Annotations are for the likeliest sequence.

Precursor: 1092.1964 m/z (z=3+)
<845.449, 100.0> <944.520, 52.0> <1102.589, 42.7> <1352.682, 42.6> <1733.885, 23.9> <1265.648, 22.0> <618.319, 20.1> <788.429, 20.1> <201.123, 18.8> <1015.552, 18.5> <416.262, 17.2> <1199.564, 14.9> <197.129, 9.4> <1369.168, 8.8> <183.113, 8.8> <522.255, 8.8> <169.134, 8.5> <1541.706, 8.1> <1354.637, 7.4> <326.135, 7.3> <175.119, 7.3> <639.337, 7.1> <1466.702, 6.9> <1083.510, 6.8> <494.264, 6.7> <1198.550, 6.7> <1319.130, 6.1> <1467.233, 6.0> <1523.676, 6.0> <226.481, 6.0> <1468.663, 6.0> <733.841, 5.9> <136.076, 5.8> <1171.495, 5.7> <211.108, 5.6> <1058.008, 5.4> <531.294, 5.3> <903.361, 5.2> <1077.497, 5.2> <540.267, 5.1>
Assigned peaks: y1+ +R (175.119) | y3+ +QI (416.262) | y4+ +D (531.294) | y5+ +S (618.319) | y7+ +GL (788.429) | y8+ +G (845.449) | y9+ +V (944.520) | y10+ +A (1015.552) | y11+ +S (1102.589) | y12+ +Y (1265.648) | y13+ +S (1352.682) | y17+ (1733.885) | y20++ +HED (1058.008) | b5+ (540.267) | b6+ +V (639.337) | b13+ (1541.706) | b2-H2O+ (211.108) | b3-H2O+ (326.135) | b5-H2O+ (522.255) | b13-H2O+ (1523.676) | a2+ (201.123) | internal PV-CO (169.134) | internal PV (197.129) | Imm-Y (136.076)
Plausible peptides:
1. EVDPVVYNMLHEDPGNISYSAVGGLSDQIR, very strong, 99%
Modifications: none | Molecular formula: C142H220N38O49S | Precursor mass error: +1.9 ppm | Intensity explained: 81% | Cleavages seen: 15 of 29 | From protein: 26S proteasomal subunit RPT4a (RPT4a, A0A3Q7ETU0) | Protein positions: 156-185 | Protein's organism: Solanum lycopersicum | Measured neutral mass: 3273.567 Da | Residues the ladder does not order: E1-V5, Y7-L10, H11-D13, P14-I17, G24-L25, Q28-I29

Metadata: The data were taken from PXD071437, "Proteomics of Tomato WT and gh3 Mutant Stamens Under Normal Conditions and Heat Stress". The biological material was derived from Solanum lycopersicum. The sample: strain: Micro-Tom; material: stamens from 10 mm floral buds. Proteins were proteolysed with trypsin. MS/MS acquired on Q Exactive.